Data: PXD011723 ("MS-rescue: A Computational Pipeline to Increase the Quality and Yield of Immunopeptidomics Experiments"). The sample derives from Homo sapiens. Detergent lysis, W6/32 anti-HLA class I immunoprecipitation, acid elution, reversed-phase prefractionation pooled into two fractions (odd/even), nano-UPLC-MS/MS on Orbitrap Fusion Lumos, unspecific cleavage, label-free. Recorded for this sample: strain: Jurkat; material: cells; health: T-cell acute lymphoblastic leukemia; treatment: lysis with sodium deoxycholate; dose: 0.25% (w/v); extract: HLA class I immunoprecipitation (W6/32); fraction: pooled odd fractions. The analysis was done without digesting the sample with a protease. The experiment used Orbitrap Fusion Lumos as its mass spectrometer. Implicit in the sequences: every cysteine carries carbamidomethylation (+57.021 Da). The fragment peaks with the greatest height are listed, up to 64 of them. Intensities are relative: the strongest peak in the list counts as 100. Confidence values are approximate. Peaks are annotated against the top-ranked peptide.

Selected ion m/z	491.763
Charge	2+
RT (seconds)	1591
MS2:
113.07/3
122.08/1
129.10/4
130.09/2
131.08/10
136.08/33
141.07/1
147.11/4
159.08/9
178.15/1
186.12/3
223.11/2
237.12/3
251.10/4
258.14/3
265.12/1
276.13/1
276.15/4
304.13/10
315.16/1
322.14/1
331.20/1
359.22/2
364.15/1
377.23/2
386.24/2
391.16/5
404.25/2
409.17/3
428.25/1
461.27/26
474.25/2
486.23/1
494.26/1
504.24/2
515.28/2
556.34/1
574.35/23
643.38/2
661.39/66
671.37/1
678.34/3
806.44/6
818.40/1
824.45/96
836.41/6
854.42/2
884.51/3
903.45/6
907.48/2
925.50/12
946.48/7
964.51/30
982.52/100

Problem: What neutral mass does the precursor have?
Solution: Result 981.511 Da; calc: (m/z − 1.00728) × 2.

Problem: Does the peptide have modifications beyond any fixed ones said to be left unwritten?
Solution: None to report.

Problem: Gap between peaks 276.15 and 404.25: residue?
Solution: The gap is 128.10, which matches lysine (K), residue mass 128.09.

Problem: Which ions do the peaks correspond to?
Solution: y1 = 147.11, y2 = 276.15, y3 = 404.25, y4 = 461.27, y5 = 574.35, y6 = 661.39, y6^2 = 331.20, y7 = 824.45, y8 = 925.50, b2 = 159.08, b3 = 322.14, b4 = 409.17, b8 = 836.41, y1-18 = 129.10, y1-17 = 130.09, y2-18 = 258.14, y3-18 = 386.24, y5-18 = 556.34, y6-18 = 643.38, y7-18 = 806.44, y8-18 = 907.48, b2-18 = 141.07, b3-18 = 304.13, b4-18 = 391.16, b5-18 = 504.24, b8-18 = 818.40, a2 = 131.08, precursor = 982.52, internal-GK = 186.12, internal-YS-28 = 223.11, internal-TY-28 = 237.12, internal-YS = 251.10, internal-TY = 265.12, internal-GKE = 315.16, internal-IGKE = 428.25, imm(Y) = 136.08

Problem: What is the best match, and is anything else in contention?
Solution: {"GTYSIGKEK": "99%"}

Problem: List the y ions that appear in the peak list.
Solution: y1, y2, y3, y4, y5, y6, y7 and y8.

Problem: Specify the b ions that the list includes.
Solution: b2, b3, b4 and b8.

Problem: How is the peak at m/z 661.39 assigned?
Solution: The peak at m/z 661.39 is the ion y6, which here means the last 6 residues (SIGKEK), charge 1+.

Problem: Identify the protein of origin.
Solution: DNA cross-link repair 1A protein (DCLRE1A, Q6PJP8), residues 877 to 885.